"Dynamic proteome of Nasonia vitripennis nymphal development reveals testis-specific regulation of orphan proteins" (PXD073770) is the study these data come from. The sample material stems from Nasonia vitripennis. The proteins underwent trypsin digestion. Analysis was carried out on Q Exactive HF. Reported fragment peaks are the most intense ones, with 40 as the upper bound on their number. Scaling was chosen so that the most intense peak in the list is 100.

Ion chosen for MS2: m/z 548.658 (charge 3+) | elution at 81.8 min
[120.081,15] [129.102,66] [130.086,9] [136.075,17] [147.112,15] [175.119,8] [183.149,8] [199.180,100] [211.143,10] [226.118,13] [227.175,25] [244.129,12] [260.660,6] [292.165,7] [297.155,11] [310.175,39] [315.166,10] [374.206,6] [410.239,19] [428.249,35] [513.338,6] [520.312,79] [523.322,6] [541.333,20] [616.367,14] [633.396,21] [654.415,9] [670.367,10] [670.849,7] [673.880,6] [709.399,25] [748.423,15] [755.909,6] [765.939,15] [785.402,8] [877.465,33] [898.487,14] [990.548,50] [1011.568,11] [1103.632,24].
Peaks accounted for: y1 +K (147.112), y2 +Y (310.175), y4 +PI (520.312), y4++ (260.660), y5 +I (633.396), y6 +D (748.423), y7 +E (877.465), y8 +L (990.548), y9 +L (1103.632), y10++ +K (616.367), y11++ +D (673.880), y12++ +A (709.399), y13++ +L (765.939), b2 +LL (227.175), b5 +ADK (541.333), b6 +L (654.415), b9 +LED (1011.568), y1-H2O (129.102), y1-NH3 (130.086), y2-H2O (292.165), b5-H2O (523.322), a2 (199.180), a5 (513.338), internal IP-CO (183.149), internal IP (211.143), internal DK (244.129), internal ADK (315.166), internal PIY (374.206), internal LADK (428.249), immonium Y (136.075)
What it could be:
1. LLADKLLEDIPIYK (99%)
Modified residues: none | Formula: C78H130N16O22 | Calculated mass: 1642.9546 Da | Cleavages seen: 12 of 13 | Source protein: PCI domain-containing protein (100115111, A0A7M7G9N7) | Protein positions: 292-305